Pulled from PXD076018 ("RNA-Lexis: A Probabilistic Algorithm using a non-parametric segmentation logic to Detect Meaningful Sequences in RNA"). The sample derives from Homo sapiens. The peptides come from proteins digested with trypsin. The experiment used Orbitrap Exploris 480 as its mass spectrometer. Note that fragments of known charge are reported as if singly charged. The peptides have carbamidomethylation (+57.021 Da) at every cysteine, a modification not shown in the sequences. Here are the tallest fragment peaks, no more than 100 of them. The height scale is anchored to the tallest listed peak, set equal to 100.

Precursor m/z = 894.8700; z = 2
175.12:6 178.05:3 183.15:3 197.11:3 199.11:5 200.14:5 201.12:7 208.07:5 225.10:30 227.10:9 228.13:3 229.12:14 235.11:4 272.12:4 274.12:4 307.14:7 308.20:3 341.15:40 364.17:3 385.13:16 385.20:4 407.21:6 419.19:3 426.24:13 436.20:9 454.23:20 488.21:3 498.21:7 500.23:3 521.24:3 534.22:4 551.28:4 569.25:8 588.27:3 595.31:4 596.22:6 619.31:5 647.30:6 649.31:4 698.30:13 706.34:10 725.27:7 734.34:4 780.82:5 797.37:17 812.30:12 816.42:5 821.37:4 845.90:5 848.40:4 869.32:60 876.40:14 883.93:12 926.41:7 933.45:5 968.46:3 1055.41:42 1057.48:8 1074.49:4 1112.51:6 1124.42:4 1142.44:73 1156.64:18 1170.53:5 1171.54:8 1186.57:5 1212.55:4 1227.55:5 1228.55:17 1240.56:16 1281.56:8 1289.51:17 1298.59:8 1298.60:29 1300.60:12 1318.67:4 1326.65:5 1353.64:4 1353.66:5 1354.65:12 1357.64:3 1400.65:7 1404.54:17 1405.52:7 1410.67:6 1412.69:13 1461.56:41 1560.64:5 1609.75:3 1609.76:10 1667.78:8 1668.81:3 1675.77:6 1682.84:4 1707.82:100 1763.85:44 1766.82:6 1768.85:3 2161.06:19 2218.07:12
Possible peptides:
1. LDVGN(deam)FSWGSECCTR (prob. 0.99)
PTMs: deamidation on N5
Elemental formula: C74H109N21O27S2
Precursor error: +0.6 ppm
Matched intensity: 32%
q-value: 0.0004
Protein match: Small ribosomal subunit protein eS8 (RPS8, P62241)
Protein's organism: Homo sapiens
Neutral mass: 1787.725 Da
Order not shown by the fragments: L1-D2, C13-T14
Peak assignments: 175.12: y1 | 201.12: a2 | 229.12: b2 | 272.12: internal DVG | 436.20: y3 | 500.23: b5 | 596.22: y4 | 619.31: a6 | 647.30: b6 | 706.34: a7 | 725.27: y5 | 734.34: b7 | 780.82: y13 2+ | 812.30: y6 | 869.32: y7 | 1055.41: y8 | 1124.42: y9-H2O | 1142.44: y9 | 1289.51: y10 | 1404.54: y11 | 1461.56: y12 | 1560.64: y13